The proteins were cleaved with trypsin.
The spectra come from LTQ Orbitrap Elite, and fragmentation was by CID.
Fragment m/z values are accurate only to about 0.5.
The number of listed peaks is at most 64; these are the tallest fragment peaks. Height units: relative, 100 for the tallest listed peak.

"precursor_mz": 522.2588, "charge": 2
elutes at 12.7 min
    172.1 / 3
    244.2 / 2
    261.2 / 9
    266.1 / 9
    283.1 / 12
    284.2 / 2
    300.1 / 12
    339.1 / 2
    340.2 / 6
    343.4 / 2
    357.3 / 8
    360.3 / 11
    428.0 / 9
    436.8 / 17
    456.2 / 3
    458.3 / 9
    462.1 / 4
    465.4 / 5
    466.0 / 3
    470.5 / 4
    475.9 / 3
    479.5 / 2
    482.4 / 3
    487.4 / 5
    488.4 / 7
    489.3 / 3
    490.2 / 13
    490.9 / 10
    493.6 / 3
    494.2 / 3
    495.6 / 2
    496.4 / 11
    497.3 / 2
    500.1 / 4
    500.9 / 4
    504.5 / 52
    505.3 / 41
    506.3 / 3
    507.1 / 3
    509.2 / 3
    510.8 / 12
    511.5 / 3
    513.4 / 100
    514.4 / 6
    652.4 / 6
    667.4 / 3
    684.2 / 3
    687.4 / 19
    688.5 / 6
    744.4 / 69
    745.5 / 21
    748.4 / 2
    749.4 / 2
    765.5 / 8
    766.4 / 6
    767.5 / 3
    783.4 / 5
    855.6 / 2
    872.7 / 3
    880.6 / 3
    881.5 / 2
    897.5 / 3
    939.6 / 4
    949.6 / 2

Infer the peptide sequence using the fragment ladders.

The precursor ion at m/z 522.2588 carries charge 2+, so its neutral mass is 1042.503 Da.

With water plus a proton (19.018) as the starting point, the y ladder from the C-terminus reads:
y2 261.2: +242.2 = tentatively E + L/I, or K/Q + N, order unknown
y3 360.3: +99.1 = V
y4 489.3: +129.0 = E
y6 687.4: +198.1 = tentatively P + T, or V + V, order unknown
y7 744.4: +57.0 = G
Gap from the last y ion to MH+: 299.1 = tentatively L/I + W, order unknown

Reading the b ions from the N-terminus, with a proton (1.007) as the start:
b2 172.1: +171.1 = tentatively G + N, order unknown
b3 300.1: +128.0 = K/Q
b4 357.3: +57.2 = G
b? 783.4: +426.1 = an unread stretch
b? 897.5: +114.1 = N
Gap between the last b ion and the whole peptide (MH+, less water): 128.0 = K/Q

What the steps support is [171.1](K/Q)G[198.1]EVN(K/Q); they leave the rest open.

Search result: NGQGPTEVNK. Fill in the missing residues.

NG weighs 171.064, for the gap of 171.1.
PT weighs 198.100, for the gap of 198.1.
The whole peptide comes to 1042.504 Da, against 1042.503 measured.

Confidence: 0.99
Labelled peaks: 261.2 = y2; 360.3 = y3; 489.3 = y4; 687.4 = y6; 744.4 = y7; 436.8 = y8++; 172.1 = b2; 300.1 = b3; 357.3 = b4; 783.4 = b8; 897.5 = b9; 244.2 = y2-NH3; 428.0 = y8-H2O++; 283.1 = b3-NH3; 339.1 = b4-H2O; 340.2 = b4-NH3; 667.4 = b7-NH3; 765.5 = b8-H2O; 513.4 = parent-H2O++; 688.5 = y6 isotope; 745.5 = y7 isotope